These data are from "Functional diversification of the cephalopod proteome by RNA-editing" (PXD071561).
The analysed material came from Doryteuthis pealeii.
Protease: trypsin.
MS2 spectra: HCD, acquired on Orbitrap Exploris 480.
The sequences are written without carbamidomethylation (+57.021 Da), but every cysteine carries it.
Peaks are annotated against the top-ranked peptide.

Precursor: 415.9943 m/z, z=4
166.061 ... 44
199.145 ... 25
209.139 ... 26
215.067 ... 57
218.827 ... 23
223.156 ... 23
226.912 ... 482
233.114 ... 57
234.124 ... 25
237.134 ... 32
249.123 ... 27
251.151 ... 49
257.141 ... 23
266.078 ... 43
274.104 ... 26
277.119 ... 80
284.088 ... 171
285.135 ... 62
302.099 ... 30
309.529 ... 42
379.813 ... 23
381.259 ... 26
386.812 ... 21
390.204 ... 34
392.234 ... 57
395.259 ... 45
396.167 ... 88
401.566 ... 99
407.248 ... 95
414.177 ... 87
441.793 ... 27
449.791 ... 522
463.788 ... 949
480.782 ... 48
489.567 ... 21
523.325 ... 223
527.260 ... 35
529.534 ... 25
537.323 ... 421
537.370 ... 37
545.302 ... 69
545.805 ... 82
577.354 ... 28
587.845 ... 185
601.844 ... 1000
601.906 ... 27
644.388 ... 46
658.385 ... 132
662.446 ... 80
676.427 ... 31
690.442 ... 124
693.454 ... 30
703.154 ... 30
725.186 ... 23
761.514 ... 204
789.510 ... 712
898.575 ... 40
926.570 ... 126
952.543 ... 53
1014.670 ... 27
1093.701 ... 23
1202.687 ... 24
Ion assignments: y2 233.114, b2 251.151, b3 407.248, b5 577.354, b6 690.442, b7 789.510, b7^2 395.259, b8 926.570, b8^2 463.788, b8^3 309.529, b9^2 537.323, b10 1202.687, b10^2 601.844, b10^3 401.566, b11^2 658.385, a2 223.156, a6 662.446, a7 761.514, a8 898.575, internal VH-CO 209.139, internal VH 237.134, internal FE-CO 249.123, internal HF-CO 257.141, internal FE 277.119, internal HF 285.135, internal FEL 390.204, internal HFE-H2O 396.167, internal HFE 414.177, internal HFEL 527.260
Possible sequences:
1. LHRLGLVHFELLVD (prob. 99%)
Modified residues: none | Elemental formula: C78H125N21O19 | Precursor error: +1.2 ppm | Cleavages seen: 10 of 13 | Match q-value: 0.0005 | Source protein: Na+/K+ ATPase beta subunit (A4LAB0) | Position in protein: 288-301 | Observed mass: 1659.948 Da | Order not shown by the fragments: L1-H2, L4-G5, V13-D14